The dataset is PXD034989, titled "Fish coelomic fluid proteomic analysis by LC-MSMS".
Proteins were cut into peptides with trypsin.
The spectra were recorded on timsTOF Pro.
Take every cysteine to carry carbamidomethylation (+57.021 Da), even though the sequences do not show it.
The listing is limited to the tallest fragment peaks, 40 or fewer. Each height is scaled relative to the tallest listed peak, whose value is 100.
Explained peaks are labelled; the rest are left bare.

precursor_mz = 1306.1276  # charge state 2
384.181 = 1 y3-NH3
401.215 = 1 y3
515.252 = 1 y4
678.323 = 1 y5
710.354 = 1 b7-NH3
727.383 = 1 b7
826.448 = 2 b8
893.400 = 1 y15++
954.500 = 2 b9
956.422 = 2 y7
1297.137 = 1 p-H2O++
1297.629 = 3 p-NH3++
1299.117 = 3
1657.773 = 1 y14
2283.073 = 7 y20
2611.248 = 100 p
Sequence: QISPMGLVQPAAAEVYDYYNPER (confidence 90%)
PTMs: none
Molecular formula: C117H175N29O37S
Precursor error: -0.7 ppm
Backbone bonds with an ion: 8 of 22
Measured neutral mass: 2610.241 Da